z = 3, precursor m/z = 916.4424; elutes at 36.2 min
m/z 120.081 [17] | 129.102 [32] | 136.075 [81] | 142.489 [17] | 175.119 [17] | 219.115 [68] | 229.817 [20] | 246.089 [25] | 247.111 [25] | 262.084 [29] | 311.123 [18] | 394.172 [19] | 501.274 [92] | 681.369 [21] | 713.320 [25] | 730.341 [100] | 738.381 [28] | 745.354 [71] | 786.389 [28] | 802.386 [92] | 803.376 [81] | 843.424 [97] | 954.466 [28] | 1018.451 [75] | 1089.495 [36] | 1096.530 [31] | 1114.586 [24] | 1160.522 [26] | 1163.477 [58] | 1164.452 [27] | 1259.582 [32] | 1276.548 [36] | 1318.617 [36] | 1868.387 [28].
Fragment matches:
- 175.12: y1
- 501.27: y4
- 745.35: y6
- 802.39: y7
- 1018.45: y9
- 1089.50: y10
- 1160.52: y11
- 1259.58: y12
- 262.08: b2
- 803.38: b8
- 1163.48: b12
- 1276.55: b13
- 738.38: y7-CH4SO
- 1096.53: y11-CH4SO
Possible peptides: {"NM[Oxidation]ITGAAQMDGGILVVAATDGPM[Oxidation]PQTR": "likely, 70%", "NMITGAAQM[Oxidation]DGGILVVAATDGPM[Oxidation]PQTR": "unlikely, 20%"}
The fragments leave the site open.
Source protein: Elongation factor Tu-B (tufB, Q9KUZ6)
Taxon: Vibrio cholerae
Precursor neutral mass: 2746.305 Da

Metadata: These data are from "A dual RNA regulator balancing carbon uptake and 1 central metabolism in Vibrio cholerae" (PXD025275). Material from Vibrio cholerae O1 biovar El Tor str. N16961 was analysed. Sample details: material: cell lysate immunoprecipitate; genotype: wild type with empty vector control; treatment: anti-FLAG pull-down; medium: LB; time: mid-log phase. For digestion, trypsin was used. Acquired on Q Exactive Plus with HCD.